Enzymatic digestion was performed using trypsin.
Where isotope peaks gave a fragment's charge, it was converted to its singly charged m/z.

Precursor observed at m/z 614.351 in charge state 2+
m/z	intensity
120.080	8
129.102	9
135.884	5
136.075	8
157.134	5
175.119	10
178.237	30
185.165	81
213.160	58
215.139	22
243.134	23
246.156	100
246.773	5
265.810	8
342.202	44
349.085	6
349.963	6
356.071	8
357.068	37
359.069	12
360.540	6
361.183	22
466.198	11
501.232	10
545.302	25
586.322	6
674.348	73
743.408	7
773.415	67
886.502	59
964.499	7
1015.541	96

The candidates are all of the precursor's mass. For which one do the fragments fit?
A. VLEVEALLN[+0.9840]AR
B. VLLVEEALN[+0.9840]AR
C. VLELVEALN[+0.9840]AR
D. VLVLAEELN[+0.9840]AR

It's C: VLELVEALN[+0.9840]AR. Tally of matched b and y ions: 7 for A, 7 for B, 10 for C and 5 for D.

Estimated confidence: 99%
Annotated peaks: y1 (175.119); a2 (185.165); b2 (213.160); int LE-CO (215.139); int LE (243.134); y2 (246.156); b3 (342.202); y3 (361.183); y5 (545.302); y6 (674.348); y7 (773.415); y8 (886.502); y9 (1015.541)